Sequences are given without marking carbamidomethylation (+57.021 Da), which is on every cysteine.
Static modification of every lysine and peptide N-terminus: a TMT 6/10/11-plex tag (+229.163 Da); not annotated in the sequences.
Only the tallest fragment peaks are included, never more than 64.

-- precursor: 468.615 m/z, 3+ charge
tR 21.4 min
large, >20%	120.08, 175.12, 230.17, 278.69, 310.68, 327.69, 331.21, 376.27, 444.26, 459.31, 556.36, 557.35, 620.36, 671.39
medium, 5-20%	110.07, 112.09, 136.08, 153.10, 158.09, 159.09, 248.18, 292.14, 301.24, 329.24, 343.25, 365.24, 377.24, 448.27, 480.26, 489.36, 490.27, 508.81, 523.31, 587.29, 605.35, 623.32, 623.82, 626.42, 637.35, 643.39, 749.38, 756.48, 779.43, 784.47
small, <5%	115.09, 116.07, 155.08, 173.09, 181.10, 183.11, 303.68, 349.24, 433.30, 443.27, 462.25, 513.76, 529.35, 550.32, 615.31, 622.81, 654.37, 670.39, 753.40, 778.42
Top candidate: VDLNLPM(+15.99)K
How sure: 0.99
Modifications: oxidation on M7
Calculated monoisotopic mass: 1402.8260 Da
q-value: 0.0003
Taxon: Qipengyuania flava
Order taken from the database: none
Fragment assignments: 230.17 = tag ion | 278.69 = y3-CH4SO++ | 301.24 = a1 | 310.68 = y3++ | 329.24 = b1 | 376.27 = y1 | 444.26 = b2 | 459.31 = y2-CH4SO | 523.31 = y2 | 529.35 = a3 | 556.36 = y3-CH4SO | 557.35 = b3 | 620.36 = y3 | 643.39 = a4 | 654.37 = b4-NH3 | 671.39 = b4 | 756.48 = a5 | 784.47 = b5

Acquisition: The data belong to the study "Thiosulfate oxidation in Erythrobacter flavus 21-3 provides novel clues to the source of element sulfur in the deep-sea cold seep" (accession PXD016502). The biological material was derived from Qipengyuania flava. Digestion protease: trypsin. The instrument was Q Exactive Plus, and the fragmentation method was HCD.